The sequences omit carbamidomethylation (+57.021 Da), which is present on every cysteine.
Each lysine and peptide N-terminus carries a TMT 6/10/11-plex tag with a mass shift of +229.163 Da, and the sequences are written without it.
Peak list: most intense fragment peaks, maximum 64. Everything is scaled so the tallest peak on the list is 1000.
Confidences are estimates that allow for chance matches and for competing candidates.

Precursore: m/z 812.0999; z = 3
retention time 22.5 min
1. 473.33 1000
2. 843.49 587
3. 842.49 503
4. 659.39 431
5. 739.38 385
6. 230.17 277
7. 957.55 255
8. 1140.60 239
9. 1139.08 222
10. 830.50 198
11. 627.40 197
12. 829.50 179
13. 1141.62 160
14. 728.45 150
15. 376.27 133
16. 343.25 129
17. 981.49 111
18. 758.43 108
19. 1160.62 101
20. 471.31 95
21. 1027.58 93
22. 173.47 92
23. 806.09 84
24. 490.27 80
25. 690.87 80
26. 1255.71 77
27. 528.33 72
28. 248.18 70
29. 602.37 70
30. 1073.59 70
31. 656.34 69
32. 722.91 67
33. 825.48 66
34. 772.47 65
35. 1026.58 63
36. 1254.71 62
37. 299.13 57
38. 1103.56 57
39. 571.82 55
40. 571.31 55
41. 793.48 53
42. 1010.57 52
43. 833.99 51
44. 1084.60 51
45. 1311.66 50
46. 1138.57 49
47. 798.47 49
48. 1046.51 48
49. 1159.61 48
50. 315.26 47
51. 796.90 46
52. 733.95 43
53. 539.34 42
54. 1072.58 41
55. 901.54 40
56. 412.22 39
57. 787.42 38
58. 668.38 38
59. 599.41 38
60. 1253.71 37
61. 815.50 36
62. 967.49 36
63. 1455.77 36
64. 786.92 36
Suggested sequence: LQGVTNPSGGLSDGAGLGEPK with a sodium ion in place of a proton (+21.982 Da); the site is not settled
Conf.: fairly confident
Source protein: Glucoamylase (CTHT_0002240, G0RZA2); Position in protein: 155-175; Protein's organism: Chaetomium thermophilum
Peak labels: 376.27 is y(1), 473.33 is y(2), 602.37 is y(3), 659.39 is y(4), 772.47 is y(5), 829.50 is y(6), 957.55 is y(8), 796.90 is y(15)++, 343.25 is b(1), 471.31 is b(2), 528.33 is b(3), 627.40 is b(4), 728.45 is b(5), 842.49 is b(6), 1026.58 is b(8), 1253.71 is b(11), 739.38 is y(14)-H2O++, 315.26 is a(1), 599.41 is a(4), 806.09 is prec-H2O+++, 299.13 is NPS internal, 412.22 is VTNP internal, 230.17 is tag ion

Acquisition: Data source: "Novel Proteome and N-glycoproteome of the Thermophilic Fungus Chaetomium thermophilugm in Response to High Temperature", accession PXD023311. Species of origin: Thermochaetoides thermophila. Sample conditions: strain: CGMCC 3.17990; material: mycelium; medium: CCM medium; time: 3 days growth; temperature: 30, 50 and 55 °C mixed in one TMT set; fraction: 2. Enzymatic digestion was performed using trypsin. Mass spectrometer Q Exactive Plus, fragmentation HCD.